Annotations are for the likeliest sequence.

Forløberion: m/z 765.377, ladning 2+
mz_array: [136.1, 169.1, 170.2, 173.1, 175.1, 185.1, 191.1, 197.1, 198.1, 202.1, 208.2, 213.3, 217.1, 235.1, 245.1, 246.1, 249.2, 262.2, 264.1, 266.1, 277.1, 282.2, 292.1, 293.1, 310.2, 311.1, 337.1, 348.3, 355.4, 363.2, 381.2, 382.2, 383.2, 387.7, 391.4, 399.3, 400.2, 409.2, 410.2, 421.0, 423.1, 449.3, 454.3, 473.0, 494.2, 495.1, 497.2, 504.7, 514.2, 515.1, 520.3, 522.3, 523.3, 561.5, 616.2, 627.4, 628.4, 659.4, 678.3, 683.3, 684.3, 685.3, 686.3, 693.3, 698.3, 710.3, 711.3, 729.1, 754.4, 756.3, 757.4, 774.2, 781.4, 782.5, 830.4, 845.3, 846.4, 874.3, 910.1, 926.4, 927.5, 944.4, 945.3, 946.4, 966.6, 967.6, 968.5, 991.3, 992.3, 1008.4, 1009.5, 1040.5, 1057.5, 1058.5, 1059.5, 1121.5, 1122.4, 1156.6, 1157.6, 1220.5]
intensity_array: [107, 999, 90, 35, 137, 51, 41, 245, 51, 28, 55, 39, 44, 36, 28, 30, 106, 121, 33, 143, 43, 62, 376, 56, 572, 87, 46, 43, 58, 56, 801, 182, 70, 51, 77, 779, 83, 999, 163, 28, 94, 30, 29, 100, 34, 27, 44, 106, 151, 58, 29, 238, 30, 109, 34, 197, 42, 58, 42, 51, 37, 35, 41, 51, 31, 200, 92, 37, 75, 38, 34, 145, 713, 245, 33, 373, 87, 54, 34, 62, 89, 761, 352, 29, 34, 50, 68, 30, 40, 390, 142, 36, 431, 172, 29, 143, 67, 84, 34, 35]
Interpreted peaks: y1 175.1, y2 262.2, y3 399.3, y4 514.2, y5 627.4, y6 774.2, y6^2 387.7, y7 845.3, y7^2 423.1, y8 1008.4, y8^2 504.7, y9 1121.5, y9^2 561.5, y10 1220.5, y12^2 710.3, b3 310.2, b4 409.2, b5 522.3, y2-NH3 245.1, y4-NH3 497.2, b3-H2O 292.1, a2 185.1, a3 282.2, a5 494.2, a4 or y3-H2O 381.2, imm Y 136.1, y3+i 400.2, b4+i 410.2, y4+i 515.1, b5+i 523.3, y5+i 628.4, y7+i 846.4, y8+i 1009.5, y9+i 1122.4
Putative peptide: (-17.03)-QTPVLYAM(+15.99)LDHSR
P(correct): 0.99
Calculated mass: 1528.7344 Da
Explained intensity: 50%
Cleavages seen: 11 of 12
Source protein: Myelin protein P0 (Mpz, P27573)
Residues: 215-227
Protein's organism: Mus musculus
Neutral mass: 1528.739 Da
Residues whose order the peaks leave open: T2-P3

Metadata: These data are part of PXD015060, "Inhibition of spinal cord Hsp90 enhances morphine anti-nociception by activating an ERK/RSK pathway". Source organism: Mus musculus. Conditions of this sample: material: spinal cord lysate; extract: SDS-PAGE gel slice, in-gel trypsin digest. Note that the instrument was Orbitrap Fusion Lumos. Fragment masses are of low resolution, good to about 0.5 m/z.